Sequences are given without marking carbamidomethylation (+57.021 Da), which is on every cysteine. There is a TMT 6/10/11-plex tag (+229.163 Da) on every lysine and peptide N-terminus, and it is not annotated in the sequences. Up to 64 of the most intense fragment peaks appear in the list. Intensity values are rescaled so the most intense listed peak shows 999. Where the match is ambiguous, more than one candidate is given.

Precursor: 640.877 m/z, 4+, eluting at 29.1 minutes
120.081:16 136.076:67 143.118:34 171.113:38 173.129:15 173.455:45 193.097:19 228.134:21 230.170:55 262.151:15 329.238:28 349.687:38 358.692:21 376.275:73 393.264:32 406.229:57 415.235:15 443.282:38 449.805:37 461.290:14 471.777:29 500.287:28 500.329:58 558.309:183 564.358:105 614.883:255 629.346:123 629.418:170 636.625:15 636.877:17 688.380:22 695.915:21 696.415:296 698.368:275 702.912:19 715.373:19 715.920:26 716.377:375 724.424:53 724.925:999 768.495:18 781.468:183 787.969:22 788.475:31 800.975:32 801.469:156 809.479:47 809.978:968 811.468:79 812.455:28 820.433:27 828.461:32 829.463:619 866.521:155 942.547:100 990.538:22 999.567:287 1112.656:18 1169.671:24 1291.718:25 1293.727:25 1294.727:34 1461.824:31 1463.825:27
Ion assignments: 136.08: Imm-Y | 143.12: int IG-CO | 171.11: int IG | 228.13: int GLG | 230.17: cleaved tag | 329.24: b1 | 376.28: y1 | 393.26: y5++ | 443.28: b2 | 449.81: y6++ | 500.33: y7++ | 558.31: b3 | 564.36: y8++ | 614.88: y9++ | 629.35: b4 | 629.42: y4 | 636.63: precursor-NH3++++ | 636.88: precursor-NH3++++ 13C | 688.38: a5 | 696.42: y10++ | 698.37: b5-H2O | 715.92: y11-H2O++ | 716.38: b5 | 724.93: y11++ | 768.50: y5-NH3 | 781.47: y12++ | 800.98: y13-H2O++ | 801.47: y13-NH3++ | 809.98: y13++ | 829.46: b6 | 866.52: y14++ | 942.55: b7 | 999.57: b8 | 1112.66: b9 | 1169.67: b10
Candidate sequences:
#1 VNN[+0.9840]ASLIGLGYTQTLRPGVK (prob. 95%)
Modified residues: deamidation on N3
Elemental formula: C109[13C]8H196N28[15N]2O33
Monoisotopic mass: 2559.4790 Da
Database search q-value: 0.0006
Neutral mass: 2559.479 Da
Order not fixed by the main ion series: P17-V19

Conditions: The specimen is from Homo sapiens. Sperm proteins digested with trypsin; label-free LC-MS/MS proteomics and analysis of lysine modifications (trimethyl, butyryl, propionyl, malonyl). Experimental condition: material: sperm from semen; clinical group: normal. Digestion: trypsin. Mass spectrometer Orbitrap Fusion, fragmentation HCD.